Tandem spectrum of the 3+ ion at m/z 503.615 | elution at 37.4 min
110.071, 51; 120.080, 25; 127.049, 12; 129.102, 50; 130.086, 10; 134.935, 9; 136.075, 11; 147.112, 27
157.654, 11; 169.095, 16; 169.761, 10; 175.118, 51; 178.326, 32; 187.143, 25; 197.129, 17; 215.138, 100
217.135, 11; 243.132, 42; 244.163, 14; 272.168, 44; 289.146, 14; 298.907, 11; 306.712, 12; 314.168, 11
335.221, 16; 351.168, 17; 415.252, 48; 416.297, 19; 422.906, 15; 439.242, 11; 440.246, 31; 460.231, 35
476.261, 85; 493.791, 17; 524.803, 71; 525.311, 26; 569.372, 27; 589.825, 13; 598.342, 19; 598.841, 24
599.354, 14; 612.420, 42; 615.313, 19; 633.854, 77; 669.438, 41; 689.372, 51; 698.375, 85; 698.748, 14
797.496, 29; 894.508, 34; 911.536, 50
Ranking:
1. LEAFHNQGPVIKR, near certain, 99%
Modifications: none
Chemical formula: C68H109N21O18
Bond coverage: 10 of 12
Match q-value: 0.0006
Peptide ends: one end was not made by the enzyme
Peak assignments:
ion	m/z
imm(H)	110.071
imm(F)	120.080
y1	175.118
PV internal	197.129
a2	215.138
b2	243.132
y5^2+	306.712
b3	314.168
y6^2+	335.221
y3	416.297
y11^3+	422.906
y9^2+	524.803
y10-NH3^2+	589.825
y10^2+	598.342
y10^2+ isotope	598.841
y5	612.420
y11^2+	633.854
y6	669.438
y12-H2O^2+	689.372
y12^2+	698.375
y7	797.496
y8-NH3	894.508
y8	911.536

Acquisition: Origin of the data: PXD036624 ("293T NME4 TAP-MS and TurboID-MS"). The sample was taken from Homo sapiens. Conditions of this sample: strain: HEK293T; material: cells; treatment: bait: NME4. Protease for the digest: trypsin. The peptide ions were fragmented by HCD; the mass spectrometer was Q Exactive HF.